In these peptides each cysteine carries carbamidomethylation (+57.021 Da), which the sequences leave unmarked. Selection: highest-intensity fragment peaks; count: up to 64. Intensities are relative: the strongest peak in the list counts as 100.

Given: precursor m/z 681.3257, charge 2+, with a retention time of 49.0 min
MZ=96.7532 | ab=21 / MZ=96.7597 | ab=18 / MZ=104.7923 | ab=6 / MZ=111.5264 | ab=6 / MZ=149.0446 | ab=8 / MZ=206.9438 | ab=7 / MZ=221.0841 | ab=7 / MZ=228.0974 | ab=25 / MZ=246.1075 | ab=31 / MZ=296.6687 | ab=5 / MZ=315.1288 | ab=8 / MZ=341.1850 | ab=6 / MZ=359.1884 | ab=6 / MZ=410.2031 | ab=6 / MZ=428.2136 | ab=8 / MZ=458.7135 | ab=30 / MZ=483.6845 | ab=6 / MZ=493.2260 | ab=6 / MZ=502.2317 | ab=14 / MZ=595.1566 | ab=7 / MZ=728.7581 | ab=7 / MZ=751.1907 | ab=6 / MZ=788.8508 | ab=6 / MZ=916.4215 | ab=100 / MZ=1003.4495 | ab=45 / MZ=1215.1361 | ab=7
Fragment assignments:
m/z 916.4215: y7
m/z 458.7135: y7 2+
m/z 1003.4495: y8
m/z 502.2317: y8 2+
m/z 246.1075: b3
m/z 359.1884: b4
m/z 493.2260: y8-H2O 2+
m/z 228.0974: b3-H2O
m/z 341.1850: b4-H2O
m/z 428.2136: b5-H2O
Assignment: SGTLSPEYNHTR (90%)
Mods: none; Formula: C57H88N18O21; Theoretical neutral mass: 1360.6371 Da; Precursor error: -0.2 ppm; Matched intensity: 67%; Bonds covered: 3 of 11; Protein match: Kinesin-like protein (TRIADDRAFT_30614, B3S7H1); Location: 798-809; Stretches of unproven order: S1-T3, P6-R12

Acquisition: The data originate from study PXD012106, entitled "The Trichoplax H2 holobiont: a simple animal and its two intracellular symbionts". organism=Trichoplax sp. H2. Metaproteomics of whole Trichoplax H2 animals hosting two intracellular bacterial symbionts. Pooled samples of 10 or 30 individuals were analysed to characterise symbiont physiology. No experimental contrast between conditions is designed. Sample details: material: whole animals. The sample was digested using trypsin. MS instrument: Q Exactive | fragmentation: HCD.